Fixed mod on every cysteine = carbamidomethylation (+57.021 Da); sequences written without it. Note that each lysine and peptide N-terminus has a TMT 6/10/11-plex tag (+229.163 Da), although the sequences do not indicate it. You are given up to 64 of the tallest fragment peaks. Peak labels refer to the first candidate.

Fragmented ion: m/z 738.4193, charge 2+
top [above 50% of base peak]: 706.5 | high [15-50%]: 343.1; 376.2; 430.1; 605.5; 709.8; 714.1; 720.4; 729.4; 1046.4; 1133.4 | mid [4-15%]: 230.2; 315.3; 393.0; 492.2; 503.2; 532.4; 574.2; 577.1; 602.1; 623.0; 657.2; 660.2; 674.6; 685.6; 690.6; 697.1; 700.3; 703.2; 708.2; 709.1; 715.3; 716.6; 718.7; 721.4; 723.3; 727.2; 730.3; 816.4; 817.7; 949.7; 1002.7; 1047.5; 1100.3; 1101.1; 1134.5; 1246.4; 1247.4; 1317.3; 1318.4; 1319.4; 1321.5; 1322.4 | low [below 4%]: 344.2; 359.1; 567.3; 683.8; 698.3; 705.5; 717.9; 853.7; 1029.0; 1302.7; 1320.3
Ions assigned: 376.2 [y1] | 532.4 [y3] | 660.2 [y4] | 1046.4 [y7] | 1133.4 [y8] | 567.3 [y8 2+] | 343.1 [b1] | 430.1 [b2] | 816.4 [b5] | 1100.3 [b8] | 359.1 [y1-NH3] | 315.3 [a1] | 729.4 [precursor-H2O 2+] | 1047.5 [y7 13C] | 1101.1 [b8 13C] | 1134.5 [y8 13C]
ID: LSPCEQGVK
Confidence in the match: firm, 98%
Modified residues: only the fixed ones
Formula: C58[13C]8H112N14[15N]2O19S
Calculated mass: 1474.8219 Da
Cleavages seen: 5 of 8
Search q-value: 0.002
Species: Mus musculus

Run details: Species listed for the study: Homo sapiens and Mus musculus. Enzyme: trypsin. Fragmentation was carried out by CID. The fragment scans are low resolution (about ±0.5 m/z).